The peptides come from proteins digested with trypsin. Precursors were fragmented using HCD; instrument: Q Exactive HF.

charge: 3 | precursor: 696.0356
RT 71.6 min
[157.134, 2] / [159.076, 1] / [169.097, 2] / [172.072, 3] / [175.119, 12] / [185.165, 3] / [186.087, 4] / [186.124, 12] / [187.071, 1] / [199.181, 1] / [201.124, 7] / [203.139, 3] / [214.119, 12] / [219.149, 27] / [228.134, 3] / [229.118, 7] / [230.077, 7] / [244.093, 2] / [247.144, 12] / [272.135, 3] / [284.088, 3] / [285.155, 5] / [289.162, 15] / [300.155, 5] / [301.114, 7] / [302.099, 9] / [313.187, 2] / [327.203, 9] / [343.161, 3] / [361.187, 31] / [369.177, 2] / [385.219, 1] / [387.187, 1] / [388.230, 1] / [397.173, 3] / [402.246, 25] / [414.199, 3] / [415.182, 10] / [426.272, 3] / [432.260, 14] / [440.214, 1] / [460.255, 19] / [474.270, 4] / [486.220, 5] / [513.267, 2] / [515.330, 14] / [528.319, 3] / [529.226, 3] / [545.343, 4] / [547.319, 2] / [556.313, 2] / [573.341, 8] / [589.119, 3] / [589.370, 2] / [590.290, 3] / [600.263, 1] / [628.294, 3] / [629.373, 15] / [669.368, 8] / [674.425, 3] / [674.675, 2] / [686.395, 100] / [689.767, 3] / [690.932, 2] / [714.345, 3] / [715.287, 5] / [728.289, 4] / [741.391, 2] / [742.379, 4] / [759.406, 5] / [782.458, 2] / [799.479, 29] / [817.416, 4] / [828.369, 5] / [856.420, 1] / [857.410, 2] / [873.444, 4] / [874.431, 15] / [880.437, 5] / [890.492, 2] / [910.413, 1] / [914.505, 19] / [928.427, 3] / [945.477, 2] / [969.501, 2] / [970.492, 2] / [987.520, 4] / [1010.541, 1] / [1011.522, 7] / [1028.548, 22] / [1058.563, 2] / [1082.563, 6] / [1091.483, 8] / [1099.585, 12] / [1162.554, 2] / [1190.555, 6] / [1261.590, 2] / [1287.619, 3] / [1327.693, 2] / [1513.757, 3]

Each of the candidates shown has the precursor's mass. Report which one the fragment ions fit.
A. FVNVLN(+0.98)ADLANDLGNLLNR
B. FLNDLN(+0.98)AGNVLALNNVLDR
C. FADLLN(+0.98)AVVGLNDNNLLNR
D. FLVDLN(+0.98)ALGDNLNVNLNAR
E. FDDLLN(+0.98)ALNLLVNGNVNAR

Chosen: A (FVNVLN(+0.98)ADLANDLGNLLNR).

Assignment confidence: 98%
Peak labels: {"y1": 175.119, "y2": 289.162, "y3": 402.246, "y4": 515.330, "y5": 629.373, "y6": 686.395, "y7": 799.479, "y8": 914.505, "y9": 1028.548, "y10": 1099.585, "y12": 1327.693, "y14": 1513.757, "b2": 247.144, "b3": 361.187, "b4": 460.255, "b5": 573.341, "b7": 759.406, "b8": 874.431, "b9": 987.520, "b12": 1287.619, "y2-NH3": 272.135, "y3-NH3": 385.219, "y6-NH3": 669.368, "y7-NH3": 782.458, "y9-H2O": 1010.541, "y9-NH3": 1011.522, "y10-NH3": 1082.563, "b5-NH3": 556.313, "b7-H2O": 741.391, "b7-NH3": 742.379, "b8-H2O": 856.420, "b8-NH3": 857.410, "b9-H2O": 969.501, "b9-NH3": 970.492, "a2": 219.149, "a4": 432.260, "a5": 545.343, "internal N(+0.98)A-CO": 159.076, "internal GN": 172.072, "internal AN": 186.087, "internal VN-CO": 186.124, "internal N(+0.98)A": 187.071, "internal LN(+0.98)-CO": 201.124, "internal VN": 214.119, "internal NL": 228.134, "internal LN(+0.98)": 229.118, "internal ND": 230.077, "internal LGN": 285.155, "internal LN(+0.98)A": 300.155, "internal AND": 301.114, "internal N(+0.98)AD": 302.099, "internal VNV": 313.187, "internal NVL": 327.203, "internal NDL": 343.161, "internal DLAN": 414.199, "internal LN(+0.98)AD": 415.182, "internal VNVL": 426.272}